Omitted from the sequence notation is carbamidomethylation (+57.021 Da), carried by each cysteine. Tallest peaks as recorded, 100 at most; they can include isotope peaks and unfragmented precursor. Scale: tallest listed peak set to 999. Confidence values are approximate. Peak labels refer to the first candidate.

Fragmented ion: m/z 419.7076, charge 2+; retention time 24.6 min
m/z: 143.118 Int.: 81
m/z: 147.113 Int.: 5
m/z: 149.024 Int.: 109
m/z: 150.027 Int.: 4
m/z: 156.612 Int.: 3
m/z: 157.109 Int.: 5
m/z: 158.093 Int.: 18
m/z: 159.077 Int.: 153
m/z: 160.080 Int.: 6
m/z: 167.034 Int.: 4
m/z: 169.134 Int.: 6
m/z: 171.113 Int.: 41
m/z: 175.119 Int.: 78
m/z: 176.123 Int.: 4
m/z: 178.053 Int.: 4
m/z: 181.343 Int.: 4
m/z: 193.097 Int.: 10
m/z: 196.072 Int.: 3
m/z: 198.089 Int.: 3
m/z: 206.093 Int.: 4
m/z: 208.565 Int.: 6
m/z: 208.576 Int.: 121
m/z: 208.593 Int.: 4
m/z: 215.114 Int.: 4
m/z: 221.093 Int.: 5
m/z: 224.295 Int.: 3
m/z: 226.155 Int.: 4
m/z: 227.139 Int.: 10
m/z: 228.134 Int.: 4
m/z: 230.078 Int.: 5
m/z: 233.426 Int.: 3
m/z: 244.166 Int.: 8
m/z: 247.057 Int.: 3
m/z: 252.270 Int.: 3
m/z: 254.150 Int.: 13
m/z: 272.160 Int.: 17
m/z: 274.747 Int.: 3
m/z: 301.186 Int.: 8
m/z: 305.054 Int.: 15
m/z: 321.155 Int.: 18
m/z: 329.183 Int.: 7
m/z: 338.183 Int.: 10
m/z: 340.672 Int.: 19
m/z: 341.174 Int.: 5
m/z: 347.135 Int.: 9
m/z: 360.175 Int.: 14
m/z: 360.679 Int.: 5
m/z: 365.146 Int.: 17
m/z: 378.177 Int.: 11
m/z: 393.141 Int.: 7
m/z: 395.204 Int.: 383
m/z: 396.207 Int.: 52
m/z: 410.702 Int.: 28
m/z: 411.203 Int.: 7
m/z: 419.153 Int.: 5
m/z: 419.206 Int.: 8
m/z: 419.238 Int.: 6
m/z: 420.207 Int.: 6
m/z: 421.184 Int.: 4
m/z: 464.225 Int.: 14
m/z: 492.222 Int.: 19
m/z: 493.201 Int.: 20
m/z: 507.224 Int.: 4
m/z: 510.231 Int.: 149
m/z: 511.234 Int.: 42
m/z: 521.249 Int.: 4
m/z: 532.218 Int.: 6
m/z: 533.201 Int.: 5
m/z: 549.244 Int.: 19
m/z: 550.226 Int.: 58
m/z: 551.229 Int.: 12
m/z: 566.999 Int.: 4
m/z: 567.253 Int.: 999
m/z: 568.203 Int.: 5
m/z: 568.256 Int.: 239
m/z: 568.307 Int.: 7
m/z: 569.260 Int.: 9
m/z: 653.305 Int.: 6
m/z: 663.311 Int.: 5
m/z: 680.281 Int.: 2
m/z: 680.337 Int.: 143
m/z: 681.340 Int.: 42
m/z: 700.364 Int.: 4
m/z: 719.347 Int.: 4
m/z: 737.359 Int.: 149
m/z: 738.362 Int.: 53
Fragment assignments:
175.119,y1 +R
338.183,y2 +Y
395.204,y3 +G
510.231,y4 +N(+0.98)
567.253,y5 +G
680.337,y6 +I
340.672,y6²⁺
737.359,y7 +G
159.077,b2 +TG
272.160,b3 +I
329.183,b4 +G
157.109,y1-H2O
158.093,y1-NH3
321.155,y2-NH3
378.177,y3-NH3
492.222,y4-H2O
493.201,y4-NH3
550.226,y5-NH3
663.311,y6-NH3
254.150,b3-H2O
244.166,a3
301.186,a4
410.702,p-H2O²⁺
143.118,int(GI-CO)
171.113,int(GI)
193.097,int(GY-CO)
221.093,int(GY)
228.134,int(GIG)
230.078,int(GN(+0.98)G)
393.141,int(GN(+0.98)GY)
160.080,b2 M+1
176.123,y1 M+1
341.174,y6²⁺ M+1
396.207,y3 M+1
411.203,p-H2O²⁺ M+1
511.234,y4 M+1
551.229,y5-NH3 M+1
568.256,y5 M+1
569.260,y5 M+2
681.340,y6 M+1
738.362,y7 M+1
Proposed peptide: TGIGN(+0.98)GYR
ID confidence: confident
Modified residues: deamidation on N5
Formula: C35H55N11O13
Precursor error: +3.1 ppm
Bond coverage: 7 of 7
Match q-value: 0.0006
Source protein: Plasminogen (Plg, P20918)
Precursor neutral mass: 837.401 Da
Stretches of unproven order: none

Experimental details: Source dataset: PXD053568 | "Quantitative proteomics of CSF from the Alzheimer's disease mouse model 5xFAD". Sampled organism(s): Mus musculus. Experimental condition: material: cerebrospinal fluid. Digestion was done with trypsin. Spectra from Q Exactive HF, fragmentation method HCD.